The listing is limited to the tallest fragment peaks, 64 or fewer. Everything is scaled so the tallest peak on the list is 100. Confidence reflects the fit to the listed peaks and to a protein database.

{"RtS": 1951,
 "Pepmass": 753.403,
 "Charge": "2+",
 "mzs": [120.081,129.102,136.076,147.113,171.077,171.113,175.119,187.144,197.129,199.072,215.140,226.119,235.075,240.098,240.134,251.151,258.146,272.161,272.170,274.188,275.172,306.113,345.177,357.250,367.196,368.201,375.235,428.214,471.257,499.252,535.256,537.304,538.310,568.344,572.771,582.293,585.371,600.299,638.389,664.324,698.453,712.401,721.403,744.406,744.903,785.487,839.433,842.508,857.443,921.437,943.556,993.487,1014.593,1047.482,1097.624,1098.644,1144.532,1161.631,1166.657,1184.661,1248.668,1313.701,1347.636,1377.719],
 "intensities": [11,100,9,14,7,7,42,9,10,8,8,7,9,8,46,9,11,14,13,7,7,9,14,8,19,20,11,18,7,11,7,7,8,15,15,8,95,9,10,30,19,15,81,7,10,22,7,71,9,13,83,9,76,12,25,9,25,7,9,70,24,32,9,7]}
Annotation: y1 at 175.119, int IT-CO at 187.144, int IT-H2O at 197.129, int IT at 215.140, int SM[+15.9949] at 235.075, b2-H2O at 240.134, b2 at 258.146, y2 at 274.188, int SM[+15.9949]A at 306.113, b3 at 345.177, y3 at 375.235, b4-CH4SO at 428.214, b5-CH4SO at 499.252, y5-NH3 at 568.344, y5 at 585.371, b6-CH4SO at 600.299, y6 at 698.453, precursor-CH4SO++ at 721.403, precursor-H2O++ at 744.406, precursor-H2O++ isotope at 744.903, y7 at 785.487, y8 at 842.508, b9-CH4SO at 857.443, b9 at 921.437, y9 at 943.556, y10 at 1014.593, y11 at 1161.631, y12-CH4SO at 1184.661, y12 at 1248.668, y13-CH4SO at 1313.701, y13 at 1377.719
Best hit: KESM[+15.9949]ATGSIPITVR
Confidence: confident
PTMs: oxidation on M4
Backbone bonds with an ion: 12 of 13
From protein: DNA replication licensing factor MCM2 (MCM2, P49736)
Neutral mass: 1504.791 Da
Residues the ladder does not order: P10-I11

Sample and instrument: Taxonomy: Homo sapiens. Experimental condition: clinical group: histologically normal; time: fetal; material: ovary; extract: basic reversed-phase peptide fractionation; method: basic reversed-phase fractionation, LTQ Orbitrap Elite; fraction: 07. The peptides result from digestion with trypsin. The data were collected using HCD fragmentation.